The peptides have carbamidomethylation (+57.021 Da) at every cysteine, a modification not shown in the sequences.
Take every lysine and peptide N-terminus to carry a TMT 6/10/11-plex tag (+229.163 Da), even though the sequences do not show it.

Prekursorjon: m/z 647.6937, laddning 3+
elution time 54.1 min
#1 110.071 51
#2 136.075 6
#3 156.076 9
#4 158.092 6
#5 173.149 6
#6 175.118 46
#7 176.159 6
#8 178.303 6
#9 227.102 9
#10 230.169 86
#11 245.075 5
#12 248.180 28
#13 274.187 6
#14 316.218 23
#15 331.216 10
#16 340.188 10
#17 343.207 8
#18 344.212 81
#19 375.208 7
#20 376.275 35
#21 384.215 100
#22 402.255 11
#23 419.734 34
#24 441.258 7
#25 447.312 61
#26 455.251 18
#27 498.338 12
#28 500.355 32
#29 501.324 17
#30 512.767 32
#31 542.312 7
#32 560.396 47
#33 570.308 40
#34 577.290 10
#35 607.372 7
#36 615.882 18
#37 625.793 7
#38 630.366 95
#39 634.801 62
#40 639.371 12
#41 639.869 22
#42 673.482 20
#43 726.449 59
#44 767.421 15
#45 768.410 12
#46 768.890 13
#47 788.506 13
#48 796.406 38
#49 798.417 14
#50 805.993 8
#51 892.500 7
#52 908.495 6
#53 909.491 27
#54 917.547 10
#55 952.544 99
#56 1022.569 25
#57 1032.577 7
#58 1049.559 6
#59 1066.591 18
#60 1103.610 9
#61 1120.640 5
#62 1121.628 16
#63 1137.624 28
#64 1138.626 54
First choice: TAVEHAADEDILAK 0.99
Modified residues: only the fixed ones | Molecular formula: C79[13C]8H143N19[15N]2O28 | Monoisotopic mass: 1940.0621 Da | Precursor mass error: -1.4 ppm | Bonds covered: 13 of 13 | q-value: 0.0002 | Protein: Lipopolysaccharide-responsive and beige-like anchor protein (Lrba, Q9ESE1) | Location: 2015-2028 | Order not shown by the fragments: none
Ion assignments: 376.275 [y1 +K] | 447.312 [y2 +A] | 560.396 [y3 +L] | 673.482 [y4 +I] | 788.506 [y5 +D] | 917.547 [y6 +E] | 1032.577 [y7 +D] | 1103.610 [y8 +A] | 331.216 [b1 +T] | 402.255 [b2 +A] | 501.324 [b3 +V] | 630.366 [b4 +E] | 767.421 [b5 +H] | 384.215 [b5++] | 419.734 [b6++ +A] | 909.491 [b7 +A] | 455.251 [b7++] | 512.767 [b8++ +D] | 577.290 [b9++ +E] | 634.801 [b10++ +D] | 375.208 [b5-H2O++] | 625.793 [b10-H2O++] | 245.075 [int(DE)] | 110.071 [immonium H] | 230.169 [whole tag]
Probably mixed in: NPEPELLVR (2+, m/z 648.38): 175.118 [y1] | 274.187 [y2] | 500.355 [y4] | 570.308 [b3] | 726.449 [y6] | 796.406 [b5] | 952.544 [y8] | 1022.569 [b7]

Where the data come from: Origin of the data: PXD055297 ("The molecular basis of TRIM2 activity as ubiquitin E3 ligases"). The study's record names Homo sapiens and Mus musculus. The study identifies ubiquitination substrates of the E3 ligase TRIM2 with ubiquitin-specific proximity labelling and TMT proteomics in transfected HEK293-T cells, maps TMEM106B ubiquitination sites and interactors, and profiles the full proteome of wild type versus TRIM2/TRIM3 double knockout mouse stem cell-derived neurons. Experimental condition: method: TMT isobaric labelling, high pH reversed-phase fractionation, nanoLC-MS/MS DDA; fraction: fraction 7. The peptides result from digestion with trypsin. The fragments were produced by HCD.